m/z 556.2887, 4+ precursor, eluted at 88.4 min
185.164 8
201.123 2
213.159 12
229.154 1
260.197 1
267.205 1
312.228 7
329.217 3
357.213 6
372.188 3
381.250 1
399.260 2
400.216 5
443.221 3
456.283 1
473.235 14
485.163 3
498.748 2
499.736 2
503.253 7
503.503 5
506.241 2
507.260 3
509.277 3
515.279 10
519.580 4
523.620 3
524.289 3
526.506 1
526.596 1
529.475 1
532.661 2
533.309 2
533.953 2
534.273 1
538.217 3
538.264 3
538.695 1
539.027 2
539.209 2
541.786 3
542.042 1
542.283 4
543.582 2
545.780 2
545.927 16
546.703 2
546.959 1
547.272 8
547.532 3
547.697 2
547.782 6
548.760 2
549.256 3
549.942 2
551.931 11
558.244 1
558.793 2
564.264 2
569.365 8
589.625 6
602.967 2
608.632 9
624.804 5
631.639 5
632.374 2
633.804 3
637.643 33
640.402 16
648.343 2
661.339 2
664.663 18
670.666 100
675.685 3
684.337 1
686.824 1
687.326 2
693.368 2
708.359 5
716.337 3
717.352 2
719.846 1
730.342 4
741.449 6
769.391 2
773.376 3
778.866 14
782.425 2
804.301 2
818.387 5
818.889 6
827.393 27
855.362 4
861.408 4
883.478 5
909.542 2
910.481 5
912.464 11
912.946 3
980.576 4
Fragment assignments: 443.22: y(3); 558.24: y(4); 400.22: y(6) 2+; 686.82: y(11) 2+; 730.34: y(12) 2+; 778.87: y(13) 2+; 519.58: y(13) 3+; 827.39: y(14) 2+; 551.93: y(14) 3+; 589.63: y(15) 3+; 608.63: y(16) 3+; 637.64: y(17) 3+; 670.67: y(18) 3+; 503.25: y(18) 4+; 708.36: y(19) 3+; 213.16: b(2); 312.23: b(3); 399.26: b(4); 456.28: b(5); 569.37: b(6); 818.39: y(14)-H2O 2+; 381.25: b(4)-H2O; 185.16: a(2); 357.21: int DLK; 503.50: y(18) 4+ M+1; 687.33: y(11) 2+ M+1; 818.89: y(14)-H2O 2+ M+1
Putative peptide: VLVSGLPPSGSWQDLKDHMR
Confidence in the match: secure
Modified residues: none | Calculated mass: 2221.1314 Da | Mass error: -2.6 ppm | Explained intensity: 53% | Bond coverage: 12 of 19 | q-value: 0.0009

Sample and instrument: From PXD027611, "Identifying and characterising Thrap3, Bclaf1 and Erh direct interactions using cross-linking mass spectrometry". Material from Mus musculus was analysed. Recorded for this sample: strain: mouse embryonic stem cells; material: nuclear extract; treatment: DSSO cross-linking; extract: anti-ARID1A immunoprecipitation, high-pH reversed-phase fractionated. Proteins were cut into peptides with trypsin. Fragmentation by CID; spectra measured on Orbitrap Fusion Lumos.